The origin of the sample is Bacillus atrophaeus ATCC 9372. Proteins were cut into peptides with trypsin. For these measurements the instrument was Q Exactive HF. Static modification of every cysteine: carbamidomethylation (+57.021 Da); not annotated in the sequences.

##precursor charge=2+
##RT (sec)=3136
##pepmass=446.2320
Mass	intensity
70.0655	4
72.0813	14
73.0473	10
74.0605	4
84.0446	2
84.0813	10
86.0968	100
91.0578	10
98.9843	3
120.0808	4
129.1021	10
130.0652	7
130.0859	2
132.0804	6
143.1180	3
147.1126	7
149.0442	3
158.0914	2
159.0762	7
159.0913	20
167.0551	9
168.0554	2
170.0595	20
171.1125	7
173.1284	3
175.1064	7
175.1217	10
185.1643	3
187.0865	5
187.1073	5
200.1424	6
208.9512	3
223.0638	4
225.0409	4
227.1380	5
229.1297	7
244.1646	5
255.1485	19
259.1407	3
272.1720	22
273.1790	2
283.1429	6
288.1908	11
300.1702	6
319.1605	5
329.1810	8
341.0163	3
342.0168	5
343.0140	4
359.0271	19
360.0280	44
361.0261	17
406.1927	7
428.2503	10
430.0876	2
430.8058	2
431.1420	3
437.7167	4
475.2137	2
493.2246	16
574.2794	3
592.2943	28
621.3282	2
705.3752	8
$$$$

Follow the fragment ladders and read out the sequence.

Precursor record: m/z 446.2320 | charge 2+ | neutral mass 890.449 Da.

The y series goes from the C-terminus, and its starting value is water plus a proton (19.018):
y1 147.1126: +128.0948 = K
y3 319.1605: +172.0479 = tentatively D + G, order unknown
y4 406.1927: +87.0322 = S
y5 493.2246: +87.0319 = S
y6 592.2943: +99.0697 = V
y7 705.3752: +113.0809 = L/I
Last y ion to whole peptide (MH+): 186.08 = W

So far the sequence reads WLVSS[172.0479]K, with masses in place of the unread parts. L stands for leucine or isoleucine, which have the same mass.

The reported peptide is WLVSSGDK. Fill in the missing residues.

172.0479: GD, 172.048 by calculation
Whole peptide: calculated 890.450 Da, measured 890.449.

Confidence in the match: firm
Explained peaks: 147.1126 = y1 | 319.1605 = y3 | 406.1927 = y4 | 493.2246 = y5 | 592.2943 = y6 | 705.3752 = y7 | 300.1702 = b2 | 129.1021 = y1-H2O | 130.0859 = y1-NH3 | 475.2137 = y5-H2O | 574.2794 = y6-H2O | 272.1720 = a2 | 437.7167 = precursor-NH3 2+ | 187.1073 = internal VS | 72.0813 = Imm-V | 84.0813 = Imm-K-NH3 | 86.0968 = Imm-L/I | 159.0913 = Imm-W